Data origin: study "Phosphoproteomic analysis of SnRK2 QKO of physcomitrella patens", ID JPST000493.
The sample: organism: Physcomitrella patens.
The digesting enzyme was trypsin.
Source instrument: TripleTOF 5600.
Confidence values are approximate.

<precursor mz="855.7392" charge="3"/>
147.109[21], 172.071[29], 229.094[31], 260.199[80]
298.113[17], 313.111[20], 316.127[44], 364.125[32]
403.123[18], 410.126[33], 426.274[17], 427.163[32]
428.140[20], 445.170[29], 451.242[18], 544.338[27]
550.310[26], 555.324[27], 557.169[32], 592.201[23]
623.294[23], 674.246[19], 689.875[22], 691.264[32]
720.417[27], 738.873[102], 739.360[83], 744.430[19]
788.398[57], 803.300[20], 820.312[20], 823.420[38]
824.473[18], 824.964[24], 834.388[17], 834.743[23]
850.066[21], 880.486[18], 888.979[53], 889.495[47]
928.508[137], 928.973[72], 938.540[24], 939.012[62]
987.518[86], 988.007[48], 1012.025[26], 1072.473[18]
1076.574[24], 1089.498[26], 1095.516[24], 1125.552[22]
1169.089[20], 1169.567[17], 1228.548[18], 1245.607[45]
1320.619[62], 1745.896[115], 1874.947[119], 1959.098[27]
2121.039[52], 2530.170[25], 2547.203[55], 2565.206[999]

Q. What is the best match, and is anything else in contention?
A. NGGSEM[Oxidation]VEGLVRPQS[Phospho]PSAENAVLK
Probability: 99%

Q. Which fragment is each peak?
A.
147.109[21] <?>, 172.071[29] <b(2)>, 229.094[31] <b(3)>, 260.199[80] <y(2)>
298.113[17] <b(4)-H2O>, 313.111[20] <?>, 316.127[44] <b(4)>, 364.125[32] <?>
403.123[18] <?>, 410.126[33] <?>, 426.274[17] <?>, 427.163[32] <b(5)-H2O>
428.140[20] <b(5)-NH3>, 445.170[29] <b(5)>, 451.242[18] <?>, 544.338[27] <y(5)>
550.310[26] <?>, 555.324[27] <?>, 557.169[32] <?>, 592.201[23] <b(6)>
623.294[23] <b(12)²⁺>, 674.246[19] <b(7)-NH3>, 689.875[22] <y(13)-H3PO4²⁺>, 691.264[32] <b(7)>
720.417[27] <?>, 738.873[102] <y(13)²⁺>, 739.360[83] <?>, 744.430[19] <y(7)>
788.398[57] <y(14)²⁺>, 803.300[20] <b(8)-NH3>, 820.312[20] <b(8)>, 823.420[38] <?>
824.473[18] <y(16)-H3PO4²⁺>, 824.964[24] <?>, 834.388[17] <?>, 834.743[23] <?>
850.066[21] <parent-NH3³⁺>, 880.486[18] <?>, 888.979[53] <y(17)-H3PO4²⁺>, 889.495[47] <?>
928.508[137] <y(9)>, 928.973[72] <y(17)-H2O²⁺>, 938.540[24] <?>, 939.012[62] <?>
987.518[86] <y(18)²⁺>, 988.007[48] <?>, 1012.025[26] <y(19)-H3PO4²⁺>, 1072.473[18] <b(11)-NH3>
1076.574[24] <y(20)-H3PO4²⁺>, 1089.498[26] <b(11)>, 1095.516[24] <y(10)>, 1125.552[22] <y(20)²⁺>
1169.089[20] <?>, 1169.567[17] <?>, 1228.548[18] <b(12)-NH3>, 1245.607[45] <b(12)>
1320.619[62] <y(12)>, 1745.896[115] <y(16)>, 1874.947[119] <y(17)>, 1959.098[27] <?>
2121.039[52] <y(19)>, 2530.170[25] <?>, 2547.203[55] <?>, 2565.206[999] <parent>

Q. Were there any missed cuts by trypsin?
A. No missed cleavages.